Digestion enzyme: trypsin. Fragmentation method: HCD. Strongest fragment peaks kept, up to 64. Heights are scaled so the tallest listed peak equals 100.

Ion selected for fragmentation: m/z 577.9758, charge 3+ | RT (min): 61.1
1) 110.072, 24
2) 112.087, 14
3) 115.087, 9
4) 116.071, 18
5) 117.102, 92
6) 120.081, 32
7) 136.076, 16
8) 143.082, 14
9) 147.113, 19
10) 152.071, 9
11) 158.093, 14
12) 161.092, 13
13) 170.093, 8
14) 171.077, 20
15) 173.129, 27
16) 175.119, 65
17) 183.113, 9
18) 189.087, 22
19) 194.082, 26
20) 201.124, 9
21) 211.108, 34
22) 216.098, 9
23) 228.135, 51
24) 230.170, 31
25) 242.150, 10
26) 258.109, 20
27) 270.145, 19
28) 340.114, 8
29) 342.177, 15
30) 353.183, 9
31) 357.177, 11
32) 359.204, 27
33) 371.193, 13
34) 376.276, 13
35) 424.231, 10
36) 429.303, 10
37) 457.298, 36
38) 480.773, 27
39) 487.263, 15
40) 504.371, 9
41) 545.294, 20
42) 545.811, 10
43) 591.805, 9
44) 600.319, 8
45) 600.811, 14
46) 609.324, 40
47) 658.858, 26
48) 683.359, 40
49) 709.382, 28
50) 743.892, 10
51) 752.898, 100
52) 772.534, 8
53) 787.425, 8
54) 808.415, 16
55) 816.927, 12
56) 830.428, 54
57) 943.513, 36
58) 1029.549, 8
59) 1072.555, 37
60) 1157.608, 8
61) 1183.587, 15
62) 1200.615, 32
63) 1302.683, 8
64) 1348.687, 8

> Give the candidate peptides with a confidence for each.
{"VQSTVQELFGRQPSR": "99%"}

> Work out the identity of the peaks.
112.087  imm. R-NH3
120.081  imm. F
158.093  y1-NH3
161.092  internal-ST-CO
171.077  internal-ST-H2O
173.129  internal-TV-CO
175.119  y1
183.113  internal-TV-H2O
189.087  internal-ST
201.124  internal-TV
211.108  b2-NH3
216.098  internal-QS
228.135  b2
258.109  internal-QE
342.177  y3-NH3
353.183  internal-QEL-H2O
357.177  internal-VQE
359.204  y3
371.193  internal-QEL
424.231  y7²⁺
480.773  y8²⁺
487.263  y4
545.294  y9²⁺
600.319  y10-H2O²⁺
600.811  y10-NH3²⁺
609.324  y10²⁺
658.858  y11²⁺
683.359  y6-NH3
709.382  y12²⁺
743.892  y13-H2O²⁺
752.898  y13²⁺
808.415  y14-NH3²⁺
816.927  y14²⁺
830.428  y7-NH3
943.513  y8-NH3
1072.555  y9-NH3
1200.615  y10-NH3

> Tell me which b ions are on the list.
b2.

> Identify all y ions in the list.
y1, y3, y4, y7, y8, y9, y10, y11, y12, y13 and y14.